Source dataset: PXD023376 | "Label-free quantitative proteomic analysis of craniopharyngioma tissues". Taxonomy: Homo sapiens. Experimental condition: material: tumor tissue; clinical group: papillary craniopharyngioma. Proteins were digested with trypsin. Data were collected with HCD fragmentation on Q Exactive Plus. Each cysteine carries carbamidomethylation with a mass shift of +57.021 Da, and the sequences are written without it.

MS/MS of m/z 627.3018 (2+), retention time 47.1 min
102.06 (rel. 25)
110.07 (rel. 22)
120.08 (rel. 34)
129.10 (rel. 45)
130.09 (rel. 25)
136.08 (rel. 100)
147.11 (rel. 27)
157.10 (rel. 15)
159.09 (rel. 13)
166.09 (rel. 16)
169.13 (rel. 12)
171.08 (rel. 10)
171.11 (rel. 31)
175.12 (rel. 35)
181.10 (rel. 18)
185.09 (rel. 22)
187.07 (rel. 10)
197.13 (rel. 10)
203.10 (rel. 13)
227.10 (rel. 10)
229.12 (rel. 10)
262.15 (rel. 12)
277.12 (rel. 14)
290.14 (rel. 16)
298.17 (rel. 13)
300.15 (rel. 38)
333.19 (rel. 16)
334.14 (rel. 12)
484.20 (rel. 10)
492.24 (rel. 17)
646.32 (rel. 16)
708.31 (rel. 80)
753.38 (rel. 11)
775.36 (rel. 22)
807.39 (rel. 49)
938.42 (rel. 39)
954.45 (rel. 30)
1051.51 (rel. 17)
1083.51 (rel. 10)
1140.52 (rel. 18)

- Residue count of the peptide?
  A total of 10 residues.

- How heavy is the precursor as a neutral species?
  1252.589 Da, obtained as 2 × (m/z − 1.00728).

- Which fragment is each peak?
  175.12 → y1 +R
290.14 → y2 +D
646.32 → y5 +IQD
775.36 → y6 +E
938.42 → y7 +Y
1051.51 → y8 +I
203.10 → b2 +TT
185.09 → b2-H2O
298.17 → b3-H2O
102.06 → imm E
136.08 → imm Y

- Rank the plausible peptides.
  TTIYEIQDDR, 0.99

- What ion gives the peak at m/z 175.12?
  The peak at m/z 175.12 is assigned to y1, which represents the last residue (R), charge 1+.

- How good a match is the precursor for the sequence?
  Since the calculated m/z is 627.3040, the error works out to -3.6 ppm.

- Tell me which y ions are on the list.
  y1, y2, y5, y6, y7 and y8.

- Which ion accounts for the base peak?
  The ion imm Y accounts for m/z 136.08: the immonium ion of tyrosine.